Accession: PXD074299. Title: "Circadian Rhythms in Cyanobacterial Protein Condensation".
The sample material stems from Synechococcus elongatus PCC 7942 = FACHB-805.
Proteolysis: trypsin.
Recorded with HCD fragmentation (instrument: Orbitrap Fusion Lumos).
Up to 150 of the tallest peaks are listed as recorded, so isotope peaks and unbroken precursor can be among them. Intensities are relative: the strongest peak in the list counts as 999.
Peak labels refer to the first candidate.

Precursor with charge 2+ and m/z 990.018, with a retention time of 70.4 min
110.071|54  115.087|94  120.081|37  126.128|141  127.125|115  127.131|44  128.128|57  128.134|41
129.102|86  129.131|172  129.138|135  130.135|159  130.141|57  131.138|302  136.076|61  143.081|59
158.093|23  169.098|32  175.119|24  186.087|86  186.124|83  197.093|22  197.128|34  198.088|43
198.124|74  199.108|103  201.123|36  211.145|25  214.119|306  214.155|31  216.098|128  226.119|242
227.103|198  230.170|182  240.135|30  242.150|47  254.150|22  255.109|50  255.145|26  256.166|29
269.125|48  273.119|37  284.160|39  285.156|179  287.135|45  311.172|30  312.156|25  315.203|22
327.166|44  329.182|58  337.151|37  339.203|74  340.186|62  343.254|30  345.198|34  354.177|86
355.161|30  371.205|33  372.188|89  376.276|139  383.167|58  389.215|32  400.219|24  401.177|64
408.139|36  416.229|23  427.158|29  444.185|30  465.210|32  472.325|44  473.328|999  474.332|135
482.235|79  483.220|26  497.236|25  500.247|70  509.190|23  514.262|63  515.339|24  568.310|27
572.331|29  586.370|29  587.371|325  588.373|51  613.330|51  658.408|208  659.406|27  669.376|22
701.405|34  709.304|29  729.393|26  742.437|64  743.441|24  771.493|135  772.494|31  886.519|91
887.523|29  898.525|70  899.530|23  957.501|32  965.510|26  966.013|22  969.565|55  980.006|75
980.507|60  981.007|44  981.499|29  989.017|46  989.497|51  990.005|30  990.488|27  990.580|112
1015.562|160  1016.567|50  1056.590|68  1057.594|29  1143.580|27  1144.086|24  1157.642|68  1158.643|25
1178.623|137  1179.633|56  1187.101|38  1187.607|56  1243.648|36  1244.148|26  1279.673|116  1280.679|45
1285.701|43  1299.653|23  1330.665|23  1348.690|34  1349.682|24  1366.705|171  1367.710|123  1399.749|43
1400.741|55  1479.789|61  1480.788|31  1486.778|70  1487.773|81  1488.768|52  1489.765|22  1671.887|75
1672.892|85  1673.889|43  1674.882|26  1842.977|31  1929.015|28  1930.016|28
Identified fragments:
* 126.128 = tag reporter
* 127.125 = tag reporter
* 127.131 = tag reporter
* 128.128 = tag reporter
* 128.134 = tag reporter
* 129.131 = tag reporter
* 129.138 = tag reporter
* 130.135 = tag reporter
* 130.141 = tag reporter
* 131.138 = tag reporter
* 136.076 = immonium Y
* 158.093 = internal NA-28
* 186.087 = internal NA
* 186.124 = a2
* 197.093 = b2-17
* 198.088 = internal SQ-18
* 201.123 = internal LS
* 214.119 = b2
* 214.155 = internal QL-28
* 216.098 = internal SQ
* 230.170 = tag ion
* 242.150 = internal QL
* 255.109 = internal NAS-18
* 269.125 = internal ASQ-18
* 273.119 = internal NAS
* 285.156 = b3
* 287.135 = internal ASQ
* 311.172 = internal SQL-18
* 329.182 = internal SQL
* 354.177 = b4-18
* 355.161 = b4-17
* 372.188 = b4
* 376.276 = y1
* 400.219 = internal ASQL
* 401.177 = internal NASQ
* 408.139 = internal YED
* 473.328 = y2
* 474.332 = y2 iso1
* 482.235 = b5-18
* 483.220 = b5-17
* 500.247 = b5
* 509.190 = internal TYED
* 587.371 = y3
* 588.373 = y3 iso1
* 613.330 = b6
* 658.408 = y4
* 659.406 = y4 iso1
* 771.493 = y5
* 772.494 = y5 iso1
* 886.519 = y6
* 887.523 = y6 iso1
* 990.005 = precursor^2
* 1015.562 = y7
* 1016.567 = y7 iso1
* 1178.623 = y8
* 1179.633 = y8 iso1
* 1279.673 = y9
* 1280.679 = y9 iso1
* 1348.690 = y10-18
* 1349.682 = y10-18 iso1
* 1366.705 = y10
* 1367.710 = y10 iso1
* 1479.789 = y11
* 1480.788 = y11 iso1
Best candidate: VNASQLSTYEDLANPK(+229.16) (prob. 0.99)
Formula: C83[13C]4H140N21[15N]O30
Calculated mass: 1978.0210 Da
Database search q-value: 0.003
Species: Synechococcus elongatus